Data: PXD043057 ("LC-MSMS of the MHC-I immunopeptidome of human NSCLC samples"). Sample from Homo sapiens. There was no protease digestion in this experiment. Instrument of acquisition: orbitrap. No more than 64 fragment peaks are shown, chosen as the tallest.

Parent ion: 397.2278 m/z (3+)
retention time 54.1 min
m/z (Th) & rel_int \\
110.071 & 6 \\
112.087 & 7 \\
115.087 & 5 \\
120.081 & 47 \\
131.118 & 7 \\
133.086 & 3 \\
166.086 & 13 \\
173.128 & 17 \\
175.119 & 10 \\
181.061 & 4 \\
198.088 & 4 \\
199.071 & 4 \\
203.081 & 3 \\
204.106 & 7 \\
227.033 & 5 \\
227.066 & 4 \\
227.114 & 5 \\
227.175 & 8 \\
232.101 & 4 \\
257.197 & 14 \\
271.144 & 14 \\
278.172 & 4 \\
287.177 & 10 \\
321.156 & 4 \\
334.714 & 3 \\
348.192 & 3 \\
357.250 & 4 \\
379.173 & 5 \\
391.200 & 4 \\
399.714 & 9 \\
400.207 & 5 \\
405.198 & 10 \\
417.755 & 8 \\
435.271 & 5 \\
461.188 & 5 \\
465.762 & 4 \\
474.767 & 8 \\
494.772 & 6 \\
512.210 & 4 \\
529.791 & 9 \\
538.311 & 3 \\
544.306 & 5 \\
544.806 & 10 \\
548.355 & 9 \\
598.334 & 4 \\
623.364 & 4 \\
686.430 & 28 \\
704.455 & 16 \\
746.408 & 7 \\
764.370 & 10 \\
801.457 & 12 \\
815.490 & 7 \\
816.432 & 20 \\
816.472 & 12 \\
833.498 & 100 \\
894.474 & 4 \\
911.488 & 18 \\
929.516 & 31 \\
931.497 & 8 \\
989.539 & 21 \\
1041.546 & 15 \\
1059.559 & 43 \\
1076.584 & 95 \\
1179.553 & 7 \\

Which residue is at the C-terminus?
Phenylalanine, F.

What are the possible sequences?
1. IQDERLRIF (almost certain, 99%)

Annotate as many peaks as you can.
- immonium R-17, 112.087
- immonium F, 120.081
- y(1), 166.086
- y(3), 435.271
- y(7)-18^2, 465.762
- y(7)^2, 474.767
- y(8)-18^2, 529.791
- y(4), 548.355
- y(5), 704.455
- y(6)-18, 815.490
- y(6)-17, 816.472
- y(6), 833.498
- b(7)-17, 894.474
- y(7)-17, 931.497
- y(8)-17, 1059.559
- y(8), 1076.584

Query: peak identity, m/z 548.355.
The m/z 548.355 peak is y(4), meaning the last 4 residues (LRIF), charge 1+.